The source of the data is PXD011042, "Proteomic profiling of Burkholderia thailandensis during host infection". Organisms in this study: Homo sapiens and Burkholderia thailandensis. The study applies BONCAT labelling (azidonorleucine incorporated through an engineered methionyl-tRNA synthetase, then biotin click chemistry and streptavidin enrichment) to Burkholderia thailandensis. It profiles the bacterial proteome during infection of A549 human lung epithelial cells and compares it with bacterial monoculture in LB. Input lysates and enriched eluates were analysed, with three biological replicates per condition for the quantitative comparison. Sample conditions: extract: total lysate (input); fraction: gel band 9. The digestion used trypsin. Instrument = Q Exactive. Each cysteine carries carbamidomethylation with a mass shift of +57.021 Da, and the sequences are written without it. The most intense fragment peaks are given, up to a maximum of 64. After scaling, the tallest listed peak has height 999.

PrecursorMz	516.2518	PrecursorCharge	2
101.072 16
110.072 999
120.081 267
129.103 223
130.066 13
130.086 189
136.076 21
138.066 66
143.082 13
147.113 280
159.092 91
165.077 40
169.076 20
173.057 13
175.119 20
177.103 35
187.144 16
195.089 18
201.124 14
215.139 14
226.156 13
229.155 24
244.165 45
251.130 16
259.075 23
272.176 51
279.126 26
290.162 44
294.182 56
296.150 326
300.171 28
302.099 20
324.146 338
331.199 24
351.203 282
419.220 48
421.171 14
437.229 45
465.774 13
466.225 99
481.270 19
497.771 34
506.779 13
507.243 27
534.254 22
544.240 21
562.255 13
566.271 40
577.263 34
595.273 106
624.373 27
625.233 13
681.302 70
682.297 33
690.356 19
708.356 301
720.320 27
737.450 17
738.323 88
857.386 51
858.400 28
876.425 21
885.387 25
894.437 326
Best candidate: HWIEDGFK
How sure: almost certain, 99%
Formula: C49H66N12O13 | Error: +1.8 ppm | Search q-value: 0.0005 | Source protein: Maleylacetoacetate isomerase (maiA, A0AAW9CTH0) | Protein positions: 134-141 | Species: Burkholderia thailandensis | Stretches of unproven order: none
Marked peaks:
101.072 16 [?]
110.072 999 [immonium H]
120.081 267 [immonium F]
129.103 223 [y(1)-H2O]
130.066 13 [?]
130.086 189 [y(1)-NH3]
136.076 21 [?]
138.066 66 [?]
143.082 13 [?]
147.113 280 [y(1)]
159.092 91 [immonium W]
165.077 40 [?]
169.076 20 [?]
173.057 13 [internal DG]
175.119 20 [?]
177.103 35 [?]
187.144 16 [?]
195.089 18 [?]
201.124 14 [?]
215.139 14 [?]
226.156 13 [?]
229.155 24 [?]
244.165 45 [?]
251.130 16 [?]
259.075 23 [?]
272.176 51 [internal WI-CO]
279.126 26 [?]
290.162 44 [?]
294.182 56 [y(2)]
296.150 326 [a(2)]
300.171 28 [internal WI]
302.099 20 [internal EDG]
324.146 338 [b(2)]
331.199 24 [?]
351.203 282 [y(3)]
419.220 48 [b(3)-H2O]
421.171 14 [?]
437.229 45 [b(3)]
465.774 13 [?]
466.225 99 [y(4)]
481.270 19 [?]
497.771 34 [?]
506.779 13 [?]
507.243 27 [parent-H2O++]
534.254 22 [?]
544.240 21 [internal WIED]
562.255 13 [?]
566.271 40 [b(4)]
577.263 34 [y(5)-H2O]
595.273 106 [y(5)]
624.373 27 [?]
625.233 13 [?]
681.302 70 [b(5)]
682.297 33 [?]
690.356 19 [?]
708.356 301 [y(6)]
720.320 27 [?]
737.450 17 [?]
738.323 88 [b(6)]
857.386 51 [?]
858.400 28 [?]
876.425 21 [y(7)-H2O]
885.387 25 [b(7)]
894.437 326 [y(7)]